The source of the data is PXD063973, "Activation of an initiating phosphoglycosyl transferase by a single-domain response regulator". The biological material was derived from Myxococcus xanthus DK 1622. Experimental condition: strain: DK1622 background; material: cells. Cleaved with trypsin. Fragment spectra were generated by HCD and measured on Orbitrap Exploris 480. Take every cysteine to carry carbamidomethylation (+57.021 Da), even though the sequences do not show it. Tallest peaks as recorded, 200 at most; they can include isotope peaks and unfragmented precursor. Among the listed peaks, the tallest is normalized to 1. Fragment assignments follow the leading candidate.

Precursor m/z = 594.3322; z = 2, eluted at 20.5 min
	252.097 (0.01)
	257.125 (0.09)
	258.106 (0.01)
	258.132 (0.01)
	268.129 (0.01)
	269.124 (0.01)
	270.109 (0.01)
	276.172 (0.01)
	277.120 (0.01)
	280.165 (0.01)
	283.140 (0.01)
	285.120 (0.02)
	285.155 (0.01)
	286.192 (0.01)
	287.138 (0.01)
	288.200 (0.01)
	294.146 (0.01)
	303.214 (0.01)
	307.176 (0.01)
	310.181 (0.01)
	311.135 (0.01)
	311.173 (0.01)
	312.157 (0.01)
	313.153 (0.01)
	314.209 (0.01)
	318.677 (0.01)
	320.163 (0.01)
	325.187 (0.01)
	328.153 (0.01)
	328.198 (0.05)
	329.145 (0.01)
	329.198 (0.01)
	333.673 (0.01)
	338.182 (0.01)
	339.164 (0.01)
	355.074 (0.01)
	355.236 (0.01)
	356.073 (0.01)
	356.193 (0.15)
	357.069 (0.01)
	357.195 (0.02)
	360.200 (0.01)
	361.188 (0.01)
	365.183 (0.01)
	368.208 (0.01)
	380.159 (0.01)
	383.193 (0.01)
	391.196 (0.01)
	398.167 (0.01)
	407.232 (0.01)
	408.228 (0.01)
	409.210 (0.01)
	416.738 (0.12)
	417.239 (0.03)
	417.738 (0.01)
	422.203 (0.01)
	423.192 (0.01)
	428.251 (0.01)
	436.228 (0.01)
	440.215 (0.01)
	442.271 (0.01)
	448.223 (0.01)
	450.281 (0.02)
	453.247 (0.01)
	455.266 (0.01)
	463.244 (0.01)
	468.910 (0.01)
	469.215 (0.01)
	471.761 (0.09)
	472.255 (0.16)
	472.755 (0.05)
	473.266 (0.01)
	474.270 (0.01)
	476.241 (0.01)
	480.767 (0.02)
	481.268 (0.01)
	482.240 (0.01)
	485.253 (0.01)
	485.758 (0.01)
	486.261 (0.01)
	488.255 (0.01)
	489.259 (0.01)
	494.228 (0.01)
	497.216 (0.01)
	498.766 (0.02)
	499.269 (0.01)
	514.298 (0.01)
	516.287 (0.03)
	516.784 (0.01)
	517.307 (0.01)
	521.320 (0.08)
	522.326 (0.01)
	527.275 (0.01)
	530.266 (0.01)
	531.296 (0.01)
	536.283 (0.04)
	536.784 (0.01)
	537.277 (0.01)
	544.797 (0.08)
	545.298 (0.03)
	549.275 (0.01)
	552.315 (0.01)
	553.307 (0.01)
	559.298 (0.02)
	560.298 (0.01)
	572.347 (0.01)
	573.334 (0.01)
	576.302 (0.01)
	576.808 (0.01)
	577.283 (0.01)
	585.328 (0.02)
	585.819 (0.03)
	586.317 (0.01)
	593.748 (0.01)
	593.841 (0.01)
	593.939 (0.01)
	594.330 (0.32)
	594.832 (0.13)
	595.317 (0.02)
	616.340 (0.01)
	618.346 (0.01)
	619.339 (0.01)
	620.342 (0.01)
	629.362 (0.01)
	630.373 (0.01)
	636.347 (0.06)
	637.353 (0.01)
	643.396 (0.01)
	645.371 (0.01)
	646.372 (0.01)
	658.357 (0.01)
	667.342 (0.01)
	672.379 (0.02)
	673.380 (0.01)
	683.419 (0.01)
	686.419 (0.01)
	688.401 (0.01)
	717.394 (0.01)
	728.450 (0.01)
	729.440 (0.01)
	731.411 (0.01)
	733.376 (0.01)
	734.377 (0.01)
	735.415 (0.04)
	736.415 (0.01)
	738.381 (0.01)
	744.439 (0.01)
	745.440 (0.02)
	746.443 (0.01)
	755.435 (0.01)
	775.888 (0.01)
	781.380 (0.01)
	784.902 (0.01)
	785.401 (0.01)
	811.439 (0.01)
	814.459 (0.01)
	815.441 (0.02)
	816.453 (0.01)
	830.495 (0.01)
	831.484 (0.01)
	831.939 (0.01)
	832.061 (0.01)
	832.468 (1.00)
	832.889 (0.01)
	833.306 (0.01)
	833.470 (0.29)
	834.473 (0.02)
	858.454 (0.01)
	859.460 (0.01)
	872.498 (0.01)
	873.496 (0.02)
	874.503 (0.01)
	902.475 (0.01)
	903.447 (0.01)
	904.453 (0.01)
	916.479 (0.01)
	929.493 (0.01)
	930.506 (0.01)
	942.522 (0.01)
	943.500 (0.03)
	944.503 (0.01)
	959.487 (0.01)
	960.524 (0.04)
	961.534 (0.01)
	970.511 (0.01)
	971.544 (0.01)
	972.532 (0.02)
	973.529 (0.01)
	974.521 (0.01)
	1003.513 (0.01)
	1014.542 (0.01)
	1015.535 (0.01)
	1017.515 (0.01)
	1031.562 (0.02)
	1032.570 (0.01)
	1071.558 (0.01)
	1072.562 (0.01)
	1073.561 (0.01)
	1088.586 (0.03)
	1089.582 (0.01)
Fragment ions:
- 303.214: y2+ +KR
- 450.281: y3+ +F
- 521.320: y4+ +A
- 636.347: y5+ +D
- 318.677: y5++
- 735.415: y6+ +V
- 368.208: y6++
- 832.468: y7+ +P
- 416.738: y7++
- 960.524: y8+ +Q
- 480.767: y8++
- 1031.562: y9+ +A
- 516.287: y9++
- 1088.586: y10+ +G
- 544.797: y10++
- 356.193: b4+
- 453.247: b5+ +P
- 552.315: b6+ +V
- 667.342: b7+ +D
- 738.381: b8+ +A
- 814.459: y7-H2O+
- 815.441: y7-NH3+
- 408.228: y7-NH3++
- 942.522: y8-H2O+
- 943.500: y8-NH3+
- 471.761: y8-H2O++
- 472.255: y8-NH3++
- 1014.542: y9-NH3+
- 1071.558: y10-NH3+
- 536.283: y10-NH3++
- 338.182: b4-H2O+
- 339.164: b4-NH3+
- 498.766: b10-NH3++
- 328.198: a4+
- 585.328: p-H2O++
- 585.819: p-NH3++
- 594.330: p++
- 257.125: int GAQ
- 276.172: int FK
- 312.157: int PVD
- 325.187: int QPV
- 383.193: int PVDA
- 440.215: int QPVD
- 658.357: int PVDAFK
- 329.198: a4+ isotope
- 357.195: b4+ isotope
- 417.239: y7++ isotope
- 417.738: y7++ 2nd isotope
- 472.755: y8-NH3++ isotope
- 481.268: y8++ isotope
- 499.269: b10-NH3++ isotope
- 516.784: y9++ isotope
- 522.326: y4+ isotope
- 536.784: y10-NH3++ isotope
- 545.298: y10++ isotope
- 586.317: p-NH3++ isotope
- 594.832: p++ isotope
- 637.353: y5+ isotope
- 736.415: y6+ isotope
- 833.470: y7+ isotope
- 834.473: y7+ 2nd isotope
- 944.503: y8-NH3+ isotope
- 961.534: y8+ isotope
- 1032.570: y9+ isotope
- 1072.562: y10-NH3+ isotope
- 1073.561: y10-NH3+ 2nd isotope
- 1089.582: y10+ isotope
Best hit: VGAQPVDAFKR
Confidence: 99%
Modifications: none; Calculated monoisotopic mass: 1186.6459 Da; Backbone bonds with an ion: 9 of 10; Protein's organism: Myxococcus xanthus; Specificity: one end was not made by the enzyme; Order not fixed by the main ion series: K10-R11